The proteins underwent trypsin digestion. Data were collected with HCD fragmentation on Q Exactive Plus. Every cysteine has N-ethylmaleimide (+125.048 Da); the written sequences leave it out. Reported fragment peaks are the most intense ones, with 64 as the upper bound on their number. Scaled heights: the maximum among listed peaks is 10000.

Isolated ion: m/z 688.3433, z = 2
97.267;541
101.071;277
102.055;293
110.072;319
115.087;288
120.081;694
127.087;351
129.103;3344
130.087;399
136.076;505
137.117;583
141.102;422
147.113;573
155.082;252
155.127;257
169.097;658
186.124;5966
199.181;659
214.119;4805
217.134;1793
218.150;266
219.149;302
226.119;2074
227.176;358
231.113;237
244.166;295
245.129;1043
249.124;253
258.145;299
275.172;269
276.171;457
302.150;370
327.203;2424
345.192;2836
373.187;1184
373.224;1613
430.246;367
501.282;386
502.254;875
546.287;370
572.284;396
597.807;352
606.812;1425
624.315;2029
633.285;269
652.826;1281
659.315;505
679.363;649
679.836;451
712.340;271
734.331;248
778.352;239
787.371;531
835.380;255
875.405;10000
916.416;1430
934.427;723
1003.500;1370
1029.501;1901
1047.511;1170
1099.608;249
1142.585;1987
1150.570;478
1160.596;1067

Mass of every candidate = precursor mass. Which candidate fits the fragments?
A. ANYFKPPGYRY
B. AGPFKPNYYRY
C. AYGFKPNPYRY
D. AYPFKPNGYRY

Final answer: B, AGPFKPNYYRY. Counting the matched b and y ions gives 3 for A, 11 for B, 3 for C and 2 for D.

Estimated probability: 99%
Assignments:
875.405  y6
345.192  a4
226.119  b3
624.315  y9++
373.224  int PFK
1003.500  y7
652.826  y10++
373.187  b4
502.254  y7++
120.081  Imm-F
136.076  Imm-Y
1150.570  y8
679.836  precursor-NH3++
501.282  b5
302.150  int GPF
430.246  int GPFK
597.807  b10++
101.071  a2
778.352  y5